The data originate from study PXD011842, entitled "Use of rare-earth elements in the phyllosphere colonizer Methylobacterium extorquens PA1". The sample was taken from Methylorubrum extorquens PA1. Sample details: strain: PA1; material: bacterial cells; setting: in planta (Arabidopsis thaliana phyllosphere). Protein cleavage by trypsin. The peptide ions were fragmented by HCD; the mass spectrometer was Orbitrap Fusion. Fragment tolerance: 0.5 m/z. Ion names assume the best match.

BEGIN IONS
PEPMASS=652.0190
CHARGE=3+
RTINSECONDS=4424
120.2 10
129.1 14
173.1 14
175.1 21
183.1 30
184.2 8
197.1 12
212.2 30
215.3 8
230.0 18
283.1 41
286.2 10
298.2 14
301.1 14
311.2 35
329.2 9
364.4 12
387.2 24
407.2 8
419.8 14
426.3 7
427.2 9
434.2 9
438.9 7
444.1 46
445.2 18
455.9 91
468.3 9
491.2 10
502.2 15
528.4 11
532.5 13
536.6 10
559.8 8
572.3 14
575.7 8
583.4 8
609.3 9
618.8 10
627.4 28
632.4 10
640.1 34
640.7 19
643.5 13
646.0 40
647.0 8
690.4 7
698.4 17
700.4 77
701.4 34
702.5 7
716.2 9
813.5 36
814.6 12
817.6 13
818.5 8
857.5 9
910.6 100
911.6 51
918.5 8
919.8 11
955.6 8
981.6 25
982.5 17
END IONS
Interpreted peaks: 120.2 imm(F) | 129.1 b2 | 175.1 y1 | 212.2 b3-H2O | 230.0 b3 | 311.2 b4-H2O | 329.2 b4 | 387.2 y3 | 427.2 y4-NH3 | 444.1 y4 | 445.2 y4 M+1 | 455.9 y9²⁺ | 491.2 y10²⁺ | 572.3 y5 | 618.8 b13-H2O²⁺ | 646.0 parent-H2O³⁺ | 700.4 y7 | 701.4 y7 M+1 | 813.5 y8 or y16²⁺ | 910.6 y9 | 911.6 y9 M+1 | 981.6 y10 | 982.5 y10 M+1
Leading candidate: AGTVPVTFTVAPIGAQGPDR
Conf.: 99%
Mods: none
Bond coverage: 10 of 19
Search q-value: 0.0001
From protein: DUF1775 domain-containing protein (KEC54_08050, A0AAX3WMQ2)
Species: Methylorubrum extorquens
Measured neutral mass: 1953.035 Da